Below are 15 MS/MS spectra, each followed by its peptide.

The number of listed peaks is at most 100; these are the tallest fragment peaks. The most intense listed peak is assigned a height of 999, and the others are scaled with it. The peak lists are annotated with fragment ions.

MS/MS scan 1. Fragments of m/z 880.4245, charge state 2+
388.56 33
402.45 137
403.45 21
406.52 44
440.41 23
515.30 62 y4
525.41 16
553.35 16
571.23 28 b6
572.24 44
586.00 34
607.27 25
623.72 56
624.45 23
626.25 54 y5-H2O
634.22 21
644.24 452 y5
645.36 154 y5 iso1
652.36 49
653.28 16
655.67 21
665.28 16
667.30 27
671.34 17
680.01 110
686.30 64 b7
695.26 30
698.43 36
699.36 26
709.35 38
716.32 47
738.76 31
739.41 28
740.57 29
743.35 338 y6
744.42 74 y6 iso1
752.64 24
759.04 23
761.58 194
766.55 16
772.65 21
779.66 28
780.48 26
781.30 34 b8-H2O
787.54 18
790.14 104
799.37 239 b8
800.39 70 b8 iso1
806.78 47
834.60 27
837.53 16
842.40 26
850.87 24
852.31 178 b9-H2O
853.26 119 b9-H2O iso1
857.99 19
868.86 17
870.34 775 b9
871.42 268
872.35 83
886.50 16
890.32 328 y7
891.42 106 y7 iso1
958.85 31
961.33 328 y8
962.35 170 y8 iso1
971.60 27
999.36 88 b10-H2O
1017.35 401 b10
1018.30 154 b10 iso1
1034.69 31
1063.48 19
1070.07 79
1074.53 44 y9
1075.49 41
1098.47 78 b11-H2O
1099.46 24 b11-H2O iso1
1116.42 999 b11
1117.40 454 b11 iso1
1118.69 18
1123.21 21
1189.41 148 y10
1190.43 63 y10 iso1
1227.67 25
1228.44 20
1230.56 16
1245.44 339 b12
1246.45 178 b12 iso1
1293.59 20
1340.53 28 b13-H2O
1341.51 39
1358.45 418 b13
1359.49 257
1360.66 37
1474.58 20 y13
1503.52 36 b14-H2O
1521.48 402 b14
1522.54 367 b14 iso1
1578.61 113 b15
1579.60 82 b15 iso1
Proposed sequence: DIGDGLDLAFVELYGY
Estimated confidence: 99%

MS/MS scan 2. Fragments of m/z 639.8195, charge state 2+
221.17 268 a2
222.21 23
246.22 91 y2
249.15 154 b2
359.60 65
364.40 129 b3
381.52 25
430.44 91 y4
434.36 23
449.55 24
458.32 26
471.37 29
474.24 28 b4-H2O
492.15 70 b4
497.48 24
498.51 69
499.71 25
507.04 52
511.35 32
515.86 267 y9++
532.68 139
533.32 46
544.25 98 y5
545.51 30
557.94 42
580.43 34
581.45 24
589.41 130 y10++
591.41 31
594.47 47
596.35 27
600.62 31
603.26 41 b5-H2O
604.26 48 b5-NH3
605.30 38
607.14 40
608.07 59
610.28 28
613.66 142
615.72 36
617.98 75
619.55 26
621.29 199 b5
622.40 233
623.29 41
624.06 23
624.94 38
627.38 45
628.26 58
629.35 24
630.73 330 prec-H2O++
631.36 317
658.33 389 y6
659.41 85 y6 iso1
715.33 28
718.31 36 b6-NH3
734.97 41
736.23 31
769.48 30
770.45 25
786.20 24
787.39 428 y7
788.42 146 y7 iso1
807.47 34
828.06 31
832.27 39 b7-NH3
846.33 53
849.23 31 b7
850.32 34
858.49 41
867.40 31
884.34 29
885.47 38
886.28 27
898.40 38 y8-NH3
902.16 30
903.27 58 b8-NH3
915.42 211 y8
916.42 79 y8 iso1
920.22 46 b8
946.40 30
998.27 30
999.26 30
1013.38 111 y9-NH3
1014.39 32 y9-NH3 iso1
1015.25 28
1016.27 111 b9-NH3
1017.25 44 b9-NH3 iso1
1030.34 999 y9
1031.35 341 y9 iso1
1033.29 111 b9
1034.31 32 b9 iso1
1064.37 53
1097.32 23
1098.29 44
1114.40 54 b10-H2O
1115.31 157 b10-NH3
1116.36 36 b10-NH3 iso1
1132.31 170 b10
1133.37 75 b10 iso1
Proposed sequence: TFDQENNALVK
Estimated confidence: 99%

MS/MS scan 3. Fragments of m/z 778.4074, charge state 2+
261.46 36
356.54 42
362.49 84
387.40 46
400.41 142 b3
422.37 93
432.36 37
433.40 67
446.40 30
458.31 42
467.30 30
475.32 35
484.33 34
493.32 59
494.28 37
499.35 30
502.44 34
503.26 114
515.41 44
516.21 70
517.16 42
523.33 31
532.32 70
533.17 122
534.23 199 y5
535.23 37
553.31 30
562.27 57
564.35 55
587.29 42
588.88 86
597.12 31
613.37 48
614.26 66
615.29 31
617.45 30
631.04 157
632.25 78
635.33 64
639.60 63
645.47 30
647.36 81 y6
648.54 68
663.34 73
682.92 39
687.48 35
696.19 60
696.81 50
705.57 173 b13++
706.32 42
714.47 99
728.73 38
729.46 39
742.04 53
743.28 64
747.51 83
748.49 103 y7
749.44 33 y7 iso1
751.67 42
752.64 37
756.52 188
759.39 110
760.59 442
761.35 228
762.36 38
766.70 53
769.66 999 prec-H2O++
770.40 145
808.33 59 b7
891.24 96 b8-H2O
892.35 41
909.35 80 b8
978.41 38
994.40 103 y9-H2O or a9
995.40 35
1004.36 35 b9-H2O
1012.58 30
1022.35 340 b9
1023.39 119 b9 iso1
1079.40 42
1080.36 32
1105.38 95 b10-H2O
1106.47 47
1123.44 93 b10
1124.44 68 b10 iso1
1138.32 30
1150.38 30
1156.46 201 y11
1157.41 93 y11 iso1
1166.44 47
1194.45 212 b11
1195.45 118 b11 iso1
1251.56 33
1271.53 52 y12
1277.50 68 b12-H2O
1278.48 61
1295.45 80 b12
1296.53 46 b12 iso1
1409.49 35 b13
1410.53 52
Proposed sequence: RKDSGTYTITATNK
Estimated confidence: 99%

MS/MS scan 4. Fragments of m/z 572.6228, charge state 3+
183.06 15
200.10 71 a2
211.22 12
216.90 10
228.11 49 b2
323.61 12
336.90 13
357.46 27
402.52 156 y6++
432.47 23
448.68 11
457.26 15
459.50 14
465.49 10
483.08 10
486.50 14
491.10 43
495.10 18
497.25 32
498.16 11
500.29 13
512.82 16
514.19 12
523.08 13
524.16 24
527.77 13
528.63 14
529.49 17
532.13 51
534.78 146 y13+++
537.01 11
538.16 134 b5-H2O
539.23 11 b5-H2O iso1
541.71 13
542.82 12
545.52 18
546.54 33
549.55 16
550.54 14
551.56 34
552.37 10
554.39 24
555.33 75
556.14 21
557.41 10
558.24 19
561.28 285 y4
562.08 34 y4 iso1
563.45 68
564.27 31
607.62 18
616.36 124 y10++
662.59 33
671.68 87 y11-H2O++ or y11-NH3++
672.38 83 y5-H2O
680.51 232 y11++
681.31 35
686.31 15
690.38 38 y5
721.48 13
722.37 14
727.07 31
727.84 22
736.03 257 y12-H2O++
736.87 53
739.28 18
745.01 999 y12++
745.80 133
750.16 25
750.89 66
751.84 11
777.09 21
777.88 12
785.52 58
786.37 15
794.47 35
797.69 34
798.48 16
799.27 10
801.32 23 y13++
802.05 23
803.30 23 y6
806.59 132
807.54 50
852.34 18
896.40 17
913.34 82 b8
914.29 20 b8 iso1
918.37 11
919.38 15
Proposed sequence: NLEQANKDLEEREK
Estimated confidence: 99%

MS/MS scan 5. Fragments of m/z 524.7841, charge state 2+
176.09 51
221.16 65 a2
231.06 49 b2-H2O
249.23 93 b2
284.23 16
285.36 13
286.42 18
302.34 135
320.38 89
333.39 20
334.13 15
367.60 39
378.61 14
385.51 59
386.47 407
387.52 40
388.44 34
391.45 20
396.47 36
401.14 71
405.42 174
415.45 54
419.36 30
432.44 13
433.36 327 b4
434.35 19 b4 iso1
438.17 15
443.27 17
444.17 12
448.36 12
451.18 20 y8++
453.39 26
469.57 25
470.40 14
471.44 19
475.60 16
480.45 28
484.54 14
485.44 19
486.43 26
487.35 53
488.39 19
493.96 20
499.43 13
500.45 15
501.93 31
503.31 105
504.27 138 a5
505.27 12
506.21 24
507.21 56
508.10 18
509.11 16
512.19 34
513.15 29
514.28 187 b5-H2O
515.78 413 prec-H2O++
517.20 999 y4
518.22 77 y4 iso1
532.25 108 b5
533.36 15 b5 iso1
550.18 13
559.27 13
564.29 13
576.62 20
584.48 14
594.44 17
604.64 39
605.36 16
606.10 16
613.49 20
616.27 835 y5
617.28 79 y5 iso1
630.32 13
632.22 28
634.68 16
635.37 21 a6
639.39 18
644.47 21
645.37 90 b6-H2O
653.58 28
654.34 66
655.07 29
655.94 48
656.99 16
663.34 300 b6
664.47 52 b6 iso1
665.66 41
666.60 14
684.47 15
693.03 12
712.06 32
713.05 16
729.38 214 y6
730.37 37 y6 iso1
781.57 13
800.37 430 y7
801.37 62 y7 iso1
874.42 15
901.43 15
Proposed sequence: FTALVMPNR
Estimated confidence: 99%

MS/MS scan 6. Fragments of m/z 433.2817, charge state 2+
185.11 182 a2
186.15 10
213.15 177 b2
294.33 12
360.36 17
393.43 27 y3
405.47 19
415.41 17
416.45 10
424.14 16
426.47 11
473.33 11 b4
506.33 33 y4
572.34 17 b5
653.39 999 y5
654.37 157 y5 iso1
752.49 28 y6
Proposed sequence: LVFLVFK
Estimated confidence: 99%

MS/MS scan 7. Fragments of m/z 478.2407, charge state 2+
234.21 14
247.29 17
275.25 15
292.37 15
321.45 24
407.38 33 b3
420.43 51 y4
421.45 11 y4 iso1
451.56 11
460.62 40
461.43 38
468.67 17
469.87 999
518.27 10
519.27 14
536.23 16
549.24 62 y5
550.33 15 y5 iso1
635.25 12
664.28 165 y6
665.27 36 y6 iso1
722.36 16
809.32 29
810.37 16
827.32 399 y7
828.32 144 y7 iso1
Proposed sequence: KYDEVSSK
Estimated confidence: 99%

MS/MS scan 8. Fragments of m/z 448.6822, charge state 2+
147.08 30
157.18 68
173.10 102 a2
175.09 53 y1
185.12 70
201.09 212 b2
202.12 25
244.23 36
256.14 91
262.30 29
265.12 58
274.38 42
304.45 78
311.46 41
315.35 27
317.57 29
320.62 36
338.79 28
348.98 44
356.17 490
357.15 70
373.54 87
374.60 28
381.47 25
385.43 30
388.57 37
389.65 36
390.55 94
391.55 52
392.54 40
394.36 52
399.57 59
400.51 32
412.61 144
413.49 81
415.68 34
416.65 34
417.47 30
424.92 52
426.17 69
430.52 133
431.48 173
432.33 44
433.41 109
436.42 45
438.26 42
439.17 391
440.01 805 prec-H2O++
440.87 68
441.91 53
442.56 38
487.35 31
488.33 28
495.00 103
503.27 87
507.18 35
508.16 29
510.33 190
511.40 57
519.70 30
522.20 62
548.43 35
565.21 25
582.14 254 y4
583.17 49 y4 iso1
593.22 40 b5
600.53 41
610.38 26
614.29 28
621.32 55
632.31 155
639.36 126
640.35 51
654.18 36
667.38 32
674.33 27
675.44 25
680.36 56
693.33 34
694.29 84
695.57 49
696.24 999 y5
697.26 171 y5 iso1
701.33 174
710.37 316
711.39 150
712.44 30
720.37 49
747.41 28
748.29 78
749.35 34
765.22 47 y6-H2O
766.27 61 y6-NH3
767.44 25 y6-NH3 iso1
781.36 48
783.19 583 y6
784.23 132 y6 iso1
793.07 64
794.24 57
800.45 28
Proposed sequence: ISNC[+45.9877]EER
Estimated confidence: 99%

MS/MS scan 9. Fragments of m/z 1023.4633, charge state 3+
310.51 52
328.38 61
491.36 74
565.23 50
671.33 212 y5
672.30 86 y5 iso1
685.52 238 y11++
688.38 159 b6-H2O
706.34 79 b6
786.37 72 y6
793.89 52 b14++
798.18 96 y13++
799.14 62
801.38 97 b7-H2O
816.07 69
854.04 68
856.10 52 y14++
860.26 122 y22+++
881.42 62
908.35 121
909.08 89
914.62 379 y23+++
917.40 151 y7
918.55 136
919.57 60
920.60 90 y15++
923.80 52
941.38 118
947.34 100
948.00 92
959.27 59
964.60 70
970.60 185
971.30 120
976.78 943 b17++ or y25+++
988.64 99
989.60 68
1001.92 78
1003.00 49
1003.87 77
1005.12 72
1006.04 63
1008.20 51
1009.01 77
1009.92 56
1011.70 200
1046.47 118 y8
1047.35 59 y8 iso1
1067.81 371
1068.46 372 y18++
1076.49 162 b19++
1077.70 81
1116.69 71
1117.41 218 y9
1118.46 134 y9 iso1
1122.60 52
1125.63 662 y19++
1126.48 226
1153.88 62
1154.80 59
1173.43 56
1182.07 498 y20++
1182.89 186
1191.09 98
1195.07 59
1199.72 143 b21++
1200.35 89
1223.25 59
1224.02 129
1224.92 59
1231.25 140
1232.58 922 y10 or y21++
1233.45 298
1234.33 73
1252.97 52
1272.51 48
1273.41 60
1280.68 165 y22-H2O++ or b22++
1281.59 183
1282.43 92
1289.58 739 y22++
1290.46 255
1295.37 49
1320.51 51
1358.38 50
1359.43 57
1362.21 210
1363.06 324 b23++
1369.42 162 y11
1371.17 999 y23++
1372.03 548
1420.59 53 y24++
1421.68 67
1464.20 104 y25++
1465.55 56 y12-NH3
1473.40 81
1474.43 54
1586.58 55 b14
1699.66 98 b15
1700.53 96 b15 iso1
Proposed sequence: [+42.0106]-VSVYNTIDTGHEDLIHDAEMDYYGLR
Estimated confidence: 90%

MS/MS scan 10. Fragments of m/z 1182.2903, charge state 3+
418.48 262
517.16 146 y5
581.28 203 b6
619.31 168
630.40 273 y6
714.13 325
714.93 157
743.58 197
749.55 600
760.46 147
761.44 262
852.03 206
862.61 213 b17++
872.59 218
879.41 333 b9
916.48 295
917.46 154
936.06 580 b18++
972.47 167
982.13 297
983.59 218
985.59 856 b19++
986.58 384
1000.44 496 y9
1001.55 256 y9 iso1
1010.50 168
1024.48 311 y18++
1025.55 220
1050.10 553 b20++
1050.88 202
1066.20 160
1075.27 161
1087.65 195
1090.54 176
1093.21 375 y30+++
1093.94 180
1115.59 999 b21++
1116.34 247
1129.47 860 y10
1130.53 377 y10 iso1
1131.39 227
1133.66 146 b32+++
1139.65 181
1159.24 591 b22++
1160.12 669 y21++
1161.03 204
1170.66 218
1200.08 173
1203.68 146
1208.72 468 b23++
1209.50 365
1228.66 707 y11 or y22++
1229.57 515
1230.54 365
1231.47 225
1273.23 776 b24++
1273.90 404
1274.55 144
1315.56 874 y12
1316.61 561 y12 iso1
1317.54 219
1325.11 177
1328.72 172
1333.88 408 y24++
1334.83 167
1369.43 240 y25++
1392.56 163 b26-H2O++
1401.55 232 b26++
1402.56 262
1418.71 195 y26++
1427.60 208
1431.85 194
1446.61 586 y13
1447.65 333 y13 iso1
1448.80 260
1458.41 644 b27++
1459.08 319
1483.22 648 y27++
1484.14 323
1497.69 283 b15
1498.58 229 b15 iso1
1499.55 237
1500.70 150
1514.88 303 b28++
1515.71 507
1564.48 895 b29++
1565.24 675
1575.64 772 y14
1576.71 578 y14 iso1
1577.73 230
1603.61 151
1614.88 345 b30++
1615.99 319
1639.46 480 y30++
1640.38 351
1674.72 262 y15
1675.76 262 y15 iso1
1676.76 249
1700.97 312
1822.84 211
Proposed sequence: GPIPTDKVAPIHAEAPEFVEMSVEQEILVTGIK
Estimated confidence: 99%

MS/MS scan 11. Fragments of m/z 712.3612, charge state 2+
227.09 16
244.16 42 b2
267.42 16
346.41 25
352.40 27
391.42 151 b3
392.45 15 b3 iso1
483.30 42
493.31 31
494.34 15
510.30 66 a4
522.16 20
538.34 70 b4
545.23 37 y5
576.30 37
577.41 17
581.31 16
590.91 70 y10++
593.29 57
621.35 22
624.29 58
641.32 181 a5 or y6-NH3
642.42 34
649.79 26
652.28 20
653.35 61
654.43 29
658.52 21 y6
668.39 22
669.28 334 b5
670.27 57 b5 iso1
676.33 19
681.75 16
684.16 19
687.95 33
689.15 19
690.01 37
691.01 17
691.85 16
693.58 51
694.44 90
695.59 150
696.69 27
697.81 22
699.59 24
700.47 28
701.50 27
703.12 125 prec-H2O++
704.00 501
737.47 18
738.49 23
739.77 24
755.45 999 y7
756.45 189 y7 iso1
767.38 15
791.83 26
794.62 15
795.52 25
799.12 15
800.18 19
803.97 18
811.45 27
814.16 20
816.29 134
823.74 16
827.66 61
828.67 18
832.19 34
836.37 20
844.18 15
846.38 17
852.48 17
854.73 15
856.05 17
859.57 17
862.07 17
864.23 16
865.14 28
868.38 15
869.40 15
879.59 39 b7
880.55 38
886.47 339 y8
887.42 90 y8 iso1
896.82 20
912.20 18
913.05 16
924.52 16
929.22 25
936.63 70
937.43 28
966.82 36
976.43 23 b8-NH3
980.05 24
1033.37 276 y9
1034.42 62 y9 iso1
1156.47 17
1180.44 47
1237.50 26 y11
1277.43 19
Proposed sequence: WGFFMPLNQGVK
Estimated confidence: 99%

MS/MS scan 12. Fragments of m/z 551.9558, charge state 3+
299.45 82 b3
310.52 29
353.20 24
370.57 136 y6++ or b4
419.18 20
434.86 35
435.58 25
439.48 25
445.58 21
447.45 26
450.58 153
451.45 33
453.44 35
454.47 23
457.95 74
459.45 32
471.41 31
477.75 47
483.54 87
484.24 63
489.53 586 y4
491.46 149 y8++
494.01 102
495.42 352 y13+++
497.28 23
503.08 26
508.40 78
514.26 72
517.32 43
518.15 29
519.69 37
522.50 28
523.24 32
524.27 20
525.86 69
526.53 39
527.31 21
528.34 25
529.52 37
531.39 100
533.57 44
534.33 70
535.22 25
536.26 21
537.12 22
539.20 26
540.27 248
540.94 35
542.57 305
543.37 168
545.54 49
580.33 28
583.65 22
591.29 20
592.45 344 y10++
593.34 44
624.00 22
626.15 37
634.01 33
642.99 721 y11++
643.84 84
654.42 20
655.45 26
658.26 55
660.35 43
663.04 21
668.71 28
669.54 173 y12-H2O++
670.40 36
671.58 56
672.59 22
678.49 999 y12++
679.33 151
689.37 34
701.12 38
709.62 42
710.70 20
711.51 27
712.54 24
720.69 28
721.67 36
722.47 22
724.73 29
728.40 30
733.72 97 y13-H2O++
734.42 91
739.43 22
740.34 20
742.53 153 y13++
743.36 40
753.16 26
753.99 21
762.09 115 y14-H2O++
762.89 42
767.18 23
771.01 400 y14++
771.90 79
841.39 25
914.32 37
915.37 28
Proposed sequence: LGQATSDIELHVQSR
Estimated confidence: 99%

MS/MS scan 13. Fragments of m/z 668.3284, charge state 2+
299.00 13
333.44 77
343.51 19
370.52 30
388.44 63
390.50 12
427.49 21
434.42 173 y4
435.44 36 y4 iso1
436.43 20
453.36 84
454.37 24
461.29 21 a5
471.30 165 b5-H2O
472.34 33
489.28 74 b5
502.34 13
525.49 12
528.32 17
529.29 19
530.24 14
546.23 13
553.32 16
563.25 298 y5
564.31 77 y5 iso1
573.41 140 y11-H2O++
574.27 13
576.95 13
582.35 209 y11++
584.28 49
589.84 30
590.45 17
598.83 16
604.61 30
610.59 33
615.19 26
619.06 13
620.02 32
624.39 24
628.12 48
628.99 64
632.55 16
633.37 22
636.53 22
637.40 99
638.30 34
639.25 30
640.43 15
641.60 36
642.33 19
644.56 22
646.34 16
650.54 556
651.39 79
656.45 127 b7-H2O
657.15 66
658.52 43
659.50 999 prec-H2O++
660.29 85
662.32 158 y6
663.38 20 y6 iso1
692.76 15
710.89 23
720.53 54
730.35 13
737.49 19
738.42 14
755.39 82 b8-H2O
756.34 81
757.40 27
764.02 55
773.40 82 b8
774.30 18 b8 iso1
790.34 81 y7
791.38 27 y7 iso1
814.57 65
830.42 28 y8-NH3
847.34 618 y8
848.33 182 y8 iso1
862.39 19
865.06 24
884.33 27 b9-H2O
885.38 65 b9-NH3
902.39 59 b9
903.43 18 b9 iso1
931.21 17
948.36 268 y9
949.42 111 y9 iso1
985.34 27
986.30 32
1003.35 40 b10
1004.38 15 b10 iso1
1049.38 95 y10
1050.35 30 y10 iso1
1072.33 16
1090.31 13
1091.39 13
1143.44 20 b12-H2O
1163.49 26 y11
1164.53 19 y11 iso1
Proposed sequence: ATNTTGQVETSAR
Estimated confidence: 99%

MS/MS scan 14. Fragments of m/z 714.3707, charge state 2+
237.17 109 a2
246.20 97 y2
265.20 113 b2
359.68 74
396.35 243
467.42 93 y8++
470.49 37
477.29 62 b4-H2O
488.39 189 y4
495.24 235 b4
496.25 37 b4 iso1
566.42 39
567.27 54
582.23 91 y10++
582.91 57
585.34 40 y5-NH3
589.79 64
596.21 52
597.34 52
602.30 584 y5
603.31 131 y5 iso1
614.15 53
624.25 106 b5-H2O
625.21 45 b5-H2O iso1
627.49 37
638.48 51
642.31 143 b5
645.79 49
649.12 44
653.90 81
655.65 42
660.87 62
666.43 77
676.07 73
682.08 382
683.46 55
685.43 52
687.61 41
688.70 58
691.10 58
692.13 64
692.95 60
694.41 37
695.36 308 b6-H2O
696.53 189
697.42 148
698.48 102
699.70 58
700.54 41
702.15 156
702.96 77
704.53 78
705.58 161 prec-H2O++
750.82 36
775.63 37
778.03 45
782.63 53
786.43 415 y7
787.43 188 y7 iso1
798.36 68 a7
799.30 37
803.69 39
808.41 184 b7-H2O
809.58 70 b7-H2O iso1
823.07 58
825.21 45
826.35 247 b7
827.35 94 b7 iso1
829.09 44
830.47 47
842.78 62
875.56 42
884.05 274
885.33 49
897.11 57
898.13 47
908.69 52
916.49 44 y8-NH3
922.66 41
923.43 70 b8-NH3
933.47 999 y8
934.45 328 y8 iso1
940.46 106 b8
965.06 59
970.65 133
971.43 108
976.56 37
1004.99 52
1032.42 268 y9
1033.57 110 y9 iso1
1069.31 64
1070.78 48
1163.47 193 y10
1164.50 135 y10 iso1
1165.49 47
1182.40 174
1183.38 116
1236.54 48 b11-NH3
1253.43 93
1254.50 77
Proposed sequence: TYMVFALNELAR
Estimated confidence: 99%

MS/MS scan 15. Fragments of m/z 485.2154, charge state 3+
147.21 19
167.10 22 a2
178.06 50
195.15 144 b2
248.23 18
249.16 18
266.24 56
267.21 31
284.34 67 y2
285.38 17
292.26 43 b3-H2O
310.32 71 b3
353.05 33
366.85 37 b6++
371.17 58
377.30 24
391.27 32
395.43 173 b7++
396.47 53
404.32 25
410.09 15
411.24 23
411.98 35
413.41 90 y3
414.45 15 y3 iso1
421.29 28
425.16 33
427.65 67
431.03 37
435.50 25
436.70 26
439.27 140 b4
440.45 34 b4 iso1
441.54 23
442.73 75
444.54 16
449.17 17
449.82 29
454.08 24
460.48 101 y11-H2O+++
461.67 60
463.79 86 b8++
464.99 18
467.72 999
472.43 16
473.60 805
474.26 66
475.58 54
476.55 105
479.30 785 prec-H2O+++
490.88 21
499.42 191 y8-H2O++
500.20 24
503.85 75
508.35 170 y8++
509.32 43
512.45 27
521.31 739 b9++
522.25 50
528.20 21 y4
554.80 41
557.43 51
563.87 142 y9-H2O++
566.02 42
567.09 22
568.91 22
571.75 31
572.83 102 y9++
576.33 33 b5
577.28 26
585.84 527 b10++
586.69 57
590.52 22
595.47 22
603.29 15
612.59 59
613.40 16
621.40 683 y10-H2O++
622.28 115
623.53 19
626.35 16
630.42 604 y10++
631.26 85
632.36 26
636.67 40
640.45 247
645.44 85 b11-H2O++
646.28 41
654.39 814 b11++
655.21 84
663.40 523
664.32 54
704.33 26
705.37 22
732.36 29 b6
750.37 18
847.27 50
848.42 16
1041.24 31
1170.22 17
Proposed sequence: GHDEHRGHDEHK
Estimated confidence: 99%

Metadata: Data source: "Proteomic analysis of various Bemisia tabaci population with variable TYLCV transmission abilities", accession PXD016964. The sample comes from Bemisia tabaci. The sample: material: whole adult insects; medium: cotton seedlings. Protease for the digest: trypsin. The mass spectrometer used for acquisition was LTQ Orbitrap Velos. Expect fragment mass errors of up to 0.5 m/z.